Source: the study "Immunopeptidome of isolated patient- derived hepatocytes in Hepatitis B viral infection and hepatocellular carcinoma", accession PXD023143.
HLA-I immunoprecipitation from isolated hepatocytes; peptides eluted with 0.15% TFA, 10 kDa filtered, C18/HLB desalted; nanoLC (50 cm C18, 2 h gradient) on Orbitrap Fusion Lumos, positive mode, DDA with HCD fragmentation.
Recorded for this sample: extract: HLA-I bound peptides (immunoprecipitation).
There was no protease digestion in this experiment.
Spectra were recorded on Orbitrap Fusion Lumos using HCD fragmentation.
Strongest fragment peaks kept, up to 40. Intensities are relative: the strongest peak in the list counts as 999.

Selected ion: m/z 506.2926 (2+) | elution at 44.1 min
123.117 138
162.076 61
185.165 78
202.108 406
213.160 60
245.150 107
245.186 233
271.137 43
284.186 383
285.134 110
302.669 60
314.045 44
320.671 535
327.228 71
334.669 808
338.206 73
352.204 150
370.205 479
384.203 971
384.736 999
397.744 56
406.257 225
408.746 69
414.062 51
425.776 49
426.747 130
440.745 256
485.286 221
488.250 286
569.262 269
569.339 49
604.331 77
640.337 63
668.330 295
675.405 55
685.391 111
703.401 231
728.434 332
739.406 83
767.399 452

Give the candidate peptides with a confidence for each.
{"GAM(ox)RHVVIL": 0.99}

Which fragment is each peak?
245.186 y2; 569.262 b5; 285.134 b5++; 668.330 b6; 334.669 b6++; 767.399 b7; 384.203 b7++; 440.745 b8++; 604.331 b6-CH4SO; 703.401 b7-CH4SO; 640.337 a6; 739.406 a7

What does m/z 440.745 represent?
The peak at m/z 440.745 belongs to b8++, i.e. the first 8 residues (GAMRHVVI), charge 2+.

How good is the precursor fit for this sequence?
That is an error of +1.1 ppm, since the calculated m/z is 506.2920.